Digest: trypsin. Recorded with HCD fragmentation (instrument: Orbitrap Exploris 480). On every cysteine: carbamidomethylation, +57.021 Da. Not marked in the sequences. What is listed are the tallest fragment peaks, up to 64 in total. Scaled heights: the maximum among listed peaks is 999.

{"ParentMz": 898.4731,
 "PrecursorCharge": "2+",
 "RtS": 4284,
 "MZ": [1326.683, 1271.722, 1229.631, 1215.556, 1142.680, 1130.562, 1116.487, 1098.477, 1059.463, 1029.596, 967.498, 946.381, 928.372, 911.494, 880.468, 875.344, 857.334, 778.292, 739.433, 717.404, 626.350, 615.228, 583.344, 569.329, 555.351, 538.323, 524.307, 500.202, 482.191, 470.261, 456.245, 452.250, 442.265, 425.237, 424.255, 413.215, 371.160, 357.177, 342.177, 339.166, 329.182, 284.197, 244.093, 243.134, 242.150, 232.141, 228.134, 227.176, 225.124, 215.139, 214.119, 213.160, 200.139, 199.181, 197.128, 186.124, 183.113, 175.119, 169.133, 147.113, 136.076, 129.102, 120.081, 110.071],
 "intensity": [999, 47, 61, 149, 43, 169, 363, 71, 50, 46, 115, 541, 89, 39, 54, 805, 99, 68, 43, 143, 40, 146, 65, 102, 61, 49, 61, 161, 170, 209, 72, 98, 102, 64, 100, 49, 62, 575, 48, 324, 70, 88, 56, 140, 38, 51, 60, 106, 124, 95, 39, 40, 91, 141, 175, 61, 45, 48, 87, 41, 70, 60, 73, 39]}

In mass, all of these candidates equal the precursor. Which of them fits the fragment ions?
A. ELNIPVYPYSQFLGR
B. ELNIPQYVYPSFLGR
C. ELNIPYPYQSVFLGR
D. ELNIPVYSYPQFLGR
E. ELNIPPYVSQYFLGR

ELNIPVYSYPQFLGR, listed as D. Matched b and y ion counts: 9 for A, 7 for B, 7 for C, 11 for D and 7 for E.

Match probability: 99%
Annotated peaks: 120.081 immonium F; 136.076 immonium Y; 169.133 internal-PV-CO; 175.119 y1; 197.128 internal-PV; 200.139 internal-LN-CO; 215.139 a2; 225.124 b2-H2O; 228.134 internal-LN; 232.141 y2; 243.134 b2; 329.182 a3; 339.166 b3-H2O; 357.177 b3; 424.255 internal-NIPV; 442.265 a4; 452.250 b4-H2O; 470.261 b4; 717.404 y6; 880.468 y7; 967.498 y8; 1130.562 y9; 1229.631 y10; 1326.683 y11
Another precursor seems to contribute: NVQALEIELQSQLALK (2+, m/z 899.01): 147.113 y1; 214.119 b2; 342.177 b3; 413.215 b4; 1029.596 y9; 1142.680 y10; 1271.722 y11